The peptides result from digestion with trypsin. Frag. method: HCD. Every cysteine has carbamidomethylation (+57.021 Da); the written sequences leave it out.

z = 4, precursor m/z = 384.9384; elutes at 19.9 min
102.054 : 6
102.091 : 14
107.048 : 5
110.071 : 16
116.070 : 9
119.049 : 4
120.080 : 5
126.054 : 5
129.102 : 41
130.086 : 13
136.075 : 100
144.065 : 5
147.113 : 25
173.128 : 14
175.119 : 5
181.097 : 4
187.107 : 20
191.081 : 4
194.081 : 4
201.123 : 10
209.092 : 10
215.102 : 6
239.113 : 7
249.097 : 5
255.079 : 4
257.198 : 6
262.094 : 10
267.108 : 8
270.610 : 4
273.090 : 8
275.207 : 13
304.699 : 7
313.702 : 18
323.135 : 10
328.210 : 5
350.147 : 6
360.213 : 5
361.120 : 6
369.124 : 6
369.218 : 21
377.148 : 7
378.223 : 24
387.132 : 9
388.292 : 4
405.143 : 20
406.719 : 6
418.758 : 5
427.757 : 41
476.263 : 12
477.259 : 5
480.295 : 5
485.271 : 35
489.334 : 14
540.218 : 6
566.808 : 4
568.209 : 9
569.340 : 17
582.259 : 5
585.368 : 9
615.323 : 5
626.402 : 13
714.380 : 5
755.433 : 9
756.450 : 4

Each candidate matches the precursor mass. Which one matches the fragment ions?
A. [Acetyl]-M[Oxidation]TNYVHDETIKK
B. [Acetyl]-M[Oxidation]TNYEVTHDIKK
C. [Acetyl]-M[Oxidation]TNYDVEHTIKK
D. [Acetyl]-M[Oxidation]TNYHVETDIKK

The answer is C.

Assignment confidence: confident
Ion assignments: Imm-Y (136.075), y7²⁺ (427.757), y1-H2O (129.102), y8²⁺ (485.271), y1 (147.113), y6²⁺ (378.223), y6-H2O²⁺ (369.218), b3 (405.143), DV-CO internal (187.107), y5²⁺ (313.702), Imm-H (110.071), y4 (489.334), y5 (626.402), y2 (275.207), y1-NH3 (130.086), y8-H2O²⁺ (476.263), b3-H2O (387.132), y6 (755.433), b4 (568.209), b2-H2O (273.090), EH internal (267.108), HT internal (239.113), a3 (377.148), y5-H2O²⁺ (304.699), y2-H2O (257.198), DV internal (215.102), Imm-E (102.054), HTIK internal (480.295), y7-H2O²⁺ (418.758), EH-H2O internal (249.097), y3 (388.292), y9²⁺ (566.808)